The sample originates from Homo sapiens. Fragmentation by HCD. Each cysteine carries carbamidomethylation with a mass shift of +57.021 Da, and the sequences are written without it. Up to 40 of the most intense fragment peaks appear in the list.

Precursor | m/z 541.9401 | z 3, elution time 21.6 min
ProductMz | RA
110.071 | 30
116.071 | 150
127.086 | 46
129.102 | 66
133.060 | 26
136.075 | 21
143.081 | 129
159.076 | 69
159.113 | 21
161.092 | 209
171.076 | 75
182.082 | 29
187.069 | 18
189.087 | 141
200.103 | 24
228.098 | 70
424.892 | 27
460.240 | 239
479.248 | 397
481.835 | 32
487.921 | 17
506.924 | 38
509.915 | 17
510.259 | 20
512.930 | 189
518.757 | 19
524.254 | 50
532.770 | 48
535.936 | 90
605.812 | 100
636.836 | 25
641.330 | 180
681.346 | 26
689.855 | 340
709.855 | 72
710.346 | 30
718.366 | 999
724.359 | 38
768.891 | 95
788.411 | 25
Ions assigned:
136.075  Imm-Y
159.076  TG internal
161.092  a2+
171.076  b2-H2O+
182.082  y1+
187.069  GE internal
189.087  b2+
228.098  b3-H2O+
460.240  y12+++
479.248  y13+++
512.930  y14+++
535.936  prec-H2O+++
605.812  y10++
641.330  y11++
681.346  y12-NH3++
689.855  y12++
709.855  y13-NH3++
718.366  y13++
724.359  y6+
768.891  y14++
Possible peptides: {"STGPAKSRDGERTVY": "99%"}
Mods: none | Calculated monoisotopic mass: 1622.8012 Da | Precursor mass error: -1.7 ppm | Explained intensity: 80% | Protein: Transcription intermediary factor 1-beta (TRIM28, Q13263) | Protein positions: 194-208 | Protein's organism: Homo sapiens